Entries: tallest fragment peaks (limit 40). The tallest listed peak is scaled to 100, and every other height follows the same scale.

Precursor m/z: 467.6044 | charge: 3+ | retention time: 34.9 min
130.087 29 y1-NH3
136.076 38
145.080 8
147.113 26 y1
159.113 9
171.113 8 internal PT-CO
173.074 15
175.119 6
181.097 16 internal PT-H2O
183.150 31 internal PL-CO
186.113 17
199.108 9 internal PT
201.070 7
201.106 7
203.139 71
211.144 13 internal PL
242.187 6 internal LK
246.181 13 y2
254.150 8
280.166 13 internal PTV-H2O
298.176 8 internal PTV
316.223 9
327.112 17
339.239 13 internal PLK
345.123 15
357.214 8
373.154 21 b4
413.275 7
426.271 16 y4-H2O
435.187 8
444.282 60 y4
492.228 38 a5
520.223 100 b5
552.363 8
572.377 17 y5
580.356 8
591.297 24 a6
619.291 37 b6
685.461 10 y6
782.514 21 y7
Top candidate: M[Oxidation]VS[Dehydrated]GFVPLKPTVK - fair, 80%
Observed mass: 1399.791 Da

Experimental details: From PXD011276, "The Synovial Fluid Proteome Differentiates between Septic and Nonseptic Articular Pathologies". The sample was sourced from Equus caballus. Sample conditions: material: synovial fluid; health: osteochondrosis; extract: ProteoMiner low-abundance protein enrichment, on-bead tryptic digest. Protein digestion was performed with trypsin. Analysis was carried out on Q Exactive.